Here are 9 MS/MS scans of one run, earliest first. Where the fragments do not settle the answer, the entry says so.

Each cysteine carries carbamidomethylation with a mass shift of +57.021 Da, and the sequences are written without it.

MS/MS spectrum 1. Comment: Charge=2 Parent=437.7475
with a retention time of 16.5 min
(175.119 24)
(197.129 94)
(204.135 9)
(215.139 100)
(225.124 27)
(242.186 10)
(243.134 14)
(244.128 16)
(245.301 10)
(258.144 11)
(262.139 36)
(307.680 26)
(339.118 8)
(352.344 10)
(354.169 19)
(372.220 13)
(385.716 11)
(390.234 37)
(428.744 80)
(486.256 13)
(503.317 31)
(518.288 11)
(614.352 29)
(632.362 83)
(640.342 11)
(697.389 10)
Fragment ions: 262.14: y2, 390.23: y3, 503.32: y4, 632.36: y5, 243.13: b2, 244.13: y2-H2O, 372.22: y3-H2O, 614.35: y5-H2O, 307.68: y5-H2O 2+, 225.12: b2-H2O, 354.17: b3-H2O, 215.14: a2, 428.74: prec-H2O 2+, 242.19: int. LK, 486.26: int. ELKD
Rank 1: EIELKDK
Reliability: fair

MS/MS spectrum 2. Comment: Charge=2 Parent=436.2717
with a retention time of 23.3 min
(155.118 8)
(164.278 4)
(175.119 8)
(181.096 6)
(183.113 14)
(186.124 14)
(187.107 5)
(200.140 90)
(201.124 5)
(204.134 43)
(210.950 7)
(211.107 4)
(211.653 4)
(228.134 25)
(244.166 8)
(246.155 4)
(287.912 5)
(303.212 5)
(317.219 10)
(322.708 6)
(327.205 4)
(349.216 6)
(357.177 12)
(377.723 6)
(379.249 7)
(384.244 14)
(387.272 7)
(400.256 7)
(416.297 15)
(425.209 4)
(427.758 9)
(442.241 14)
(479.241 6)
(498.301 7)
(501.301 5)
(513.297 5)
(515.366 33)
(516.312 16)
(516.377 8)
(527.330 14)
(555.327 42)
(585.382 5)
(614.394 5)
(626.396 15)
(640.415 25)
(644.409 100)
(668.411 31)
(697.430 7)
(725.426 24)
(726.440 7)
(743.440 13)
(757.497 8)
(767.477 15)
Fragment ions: 303.21: y2, 416.30: y3, 515.37: y4, 644.41: y5, 322.71: y5 2+, 757.50: y6, 379.25: y6 2+, 228.13: b2, 357.18: b3, 725.43: b6, 626.40: y5-H2O, 211.11: b2-NH3, 200.14: a2, 697.43: a6, 427.76: prec-NH3 2+, 498.30: int. EVIR
Rank 1: NLEVIRK
Reliability: good
Likely also present: GREVILGK (2+), giving 204.13: y2, 317.22: y3, 442.24: b4, 555.33: b5, 668.41: b6

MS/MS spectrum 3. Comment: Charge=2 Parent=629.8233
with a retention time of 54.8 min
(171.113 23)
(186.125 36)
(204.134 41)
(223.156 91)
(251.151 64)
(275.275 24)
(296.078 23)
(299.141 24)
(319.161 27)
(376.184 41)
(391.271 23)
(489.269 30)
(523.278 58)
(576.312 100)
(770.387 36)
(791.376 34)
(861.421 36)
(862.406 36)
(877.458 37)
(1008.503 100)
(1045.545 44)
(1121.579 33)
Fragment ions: none
Rank 1: no confident match

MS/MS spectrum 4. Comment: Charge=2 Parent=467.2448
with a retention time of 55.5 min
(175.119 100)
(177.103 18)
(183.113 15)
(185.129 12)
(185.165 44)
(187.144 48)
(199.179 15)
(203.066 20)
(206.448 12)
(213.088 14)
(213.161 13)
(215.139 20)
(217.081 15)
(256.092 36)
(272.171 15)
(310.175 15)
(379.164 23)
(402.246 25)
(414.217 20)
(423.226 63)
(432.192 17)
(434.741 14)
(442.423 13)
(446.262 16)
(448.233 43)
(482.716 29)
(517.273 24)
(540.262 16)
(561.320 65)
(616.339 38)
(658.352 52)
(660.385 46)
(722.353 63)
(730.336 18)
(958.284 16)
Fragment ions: 175.12: y1, 448.23: y3, 561.32: y4, 660.39: y5, 256.09: b3-H2O
Rank 1: GSEVICLR
Reliability: good

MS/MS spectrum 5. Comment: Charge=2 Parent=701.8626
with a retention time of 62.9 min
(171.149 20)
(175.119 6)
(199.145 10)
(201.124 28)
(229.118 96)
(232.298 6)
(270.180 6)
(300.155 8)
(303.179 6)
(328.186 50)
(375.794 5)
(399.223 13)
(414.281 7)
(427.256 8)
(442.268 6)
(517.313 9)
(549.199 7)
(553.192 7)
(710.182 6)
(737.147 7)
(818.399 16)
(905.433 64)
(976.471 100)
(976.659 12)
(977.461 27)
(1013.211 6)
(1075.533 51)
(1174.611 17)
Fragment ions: none
Rank 1: unknown

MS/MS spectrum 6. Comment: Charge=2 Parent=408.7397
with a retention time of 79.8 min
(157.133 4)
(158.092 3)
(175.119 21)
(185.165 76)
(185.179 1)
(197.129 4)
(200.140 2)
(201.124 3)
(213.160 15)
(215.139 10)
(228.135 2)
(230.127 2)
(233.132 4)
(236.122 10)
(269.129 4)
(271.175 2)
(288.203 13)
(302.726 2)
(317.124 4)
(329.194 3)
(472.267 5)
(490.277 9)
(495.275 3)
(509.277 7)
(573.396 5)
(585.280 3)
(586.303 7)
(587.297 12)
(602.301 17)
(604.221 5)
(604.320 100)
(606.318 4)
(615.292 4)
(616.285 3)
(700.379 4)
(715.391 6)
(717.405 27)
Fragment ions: none
Rank 1: no peptide assigned

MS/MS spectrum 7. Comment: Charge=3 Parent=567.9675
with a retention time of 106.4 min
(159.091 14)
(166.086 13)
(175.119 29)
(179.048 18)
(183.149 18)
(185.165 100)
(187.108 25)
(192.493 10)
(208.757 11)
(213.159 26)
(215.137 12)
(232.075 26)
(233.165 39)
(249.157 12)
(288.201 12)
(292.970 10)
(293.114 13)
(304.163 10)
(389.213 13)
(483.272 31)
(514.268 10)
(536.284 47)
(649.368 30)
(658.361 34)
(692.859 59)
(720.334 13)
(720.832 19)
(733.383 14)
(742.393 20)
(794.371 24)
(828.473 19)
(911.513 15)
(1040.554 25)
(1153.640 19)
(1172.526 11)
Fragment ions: none
Rank 1: no confident match

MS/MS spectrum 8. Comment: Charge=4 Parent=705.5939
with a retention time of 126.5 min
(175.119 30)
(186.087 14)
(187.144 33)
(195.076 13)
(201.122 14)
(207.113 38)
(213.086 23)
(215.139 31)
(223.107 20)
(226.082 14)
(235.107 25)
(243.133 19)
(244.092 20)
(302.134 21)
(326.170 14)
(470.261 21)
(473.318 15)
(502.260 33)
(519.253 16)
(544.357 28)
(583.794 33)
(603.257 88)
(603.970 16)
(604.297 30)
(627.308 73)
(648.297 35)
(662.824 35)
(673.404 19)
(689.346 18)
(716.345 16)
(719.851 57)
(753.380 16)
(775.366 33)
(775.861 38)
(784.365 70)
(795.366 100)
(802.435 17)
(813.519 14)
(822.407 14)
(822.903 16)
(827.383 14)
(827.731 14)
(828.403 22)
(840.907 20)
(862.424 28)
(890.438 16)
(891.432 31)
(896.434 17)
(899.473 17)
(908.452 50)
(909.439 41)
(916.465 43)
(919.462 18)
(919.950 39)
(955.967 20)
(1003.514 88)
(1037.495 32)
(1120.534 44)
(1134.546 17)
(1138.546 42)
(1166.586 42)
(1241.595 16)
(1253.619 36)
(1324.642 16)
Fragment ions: none
Rank 1: unknown

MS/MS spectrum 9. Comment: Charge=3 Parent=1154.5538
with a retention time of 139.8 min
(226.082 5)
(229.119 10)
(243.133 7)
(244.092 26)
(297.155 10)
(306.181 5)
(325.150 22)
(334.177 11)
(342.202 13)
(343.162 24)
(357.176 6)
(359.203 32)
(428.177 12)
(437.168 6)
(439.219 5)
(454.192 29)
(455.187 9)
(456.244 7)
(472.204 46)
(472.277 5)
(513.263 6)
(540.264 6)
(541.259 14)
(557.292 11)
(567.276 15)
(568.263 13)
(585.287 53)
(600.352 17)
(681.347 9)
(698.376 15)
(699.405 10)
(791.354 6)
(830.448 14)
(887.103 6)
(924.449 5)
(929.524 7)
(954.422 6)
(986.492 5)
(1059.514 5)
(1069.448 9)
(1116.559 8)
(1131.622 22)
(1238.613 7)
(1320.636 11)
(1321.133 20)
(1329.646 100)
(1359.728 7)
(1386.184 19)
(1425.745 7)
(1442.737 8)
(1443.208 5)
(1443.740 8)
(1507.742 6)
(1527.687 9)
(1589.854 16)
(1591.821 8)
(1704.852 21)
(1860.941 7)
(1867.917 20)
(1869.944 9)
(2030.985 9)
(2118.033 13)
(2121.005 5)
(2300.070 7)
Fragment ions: none
Rank 1: unknown

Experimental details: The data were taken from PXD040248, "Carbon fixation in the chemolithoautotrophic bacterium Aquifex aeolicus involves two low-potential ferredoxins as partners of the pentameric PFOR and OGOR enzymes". Sampled organism(s): Aquifex aeolicus. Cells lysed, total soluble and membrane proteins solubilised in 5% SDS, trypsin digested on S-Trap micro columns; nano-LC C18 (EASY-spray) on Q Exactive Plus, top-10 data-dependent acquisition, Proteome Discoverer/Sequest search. Sample details: strain: VF5; material: cells; medium: SME mineral medium with H2/CO2 and thiosulfate; time: late exponential phase; extract: soluble fraction. The digestion used trypsin. Fragmentation = HCD.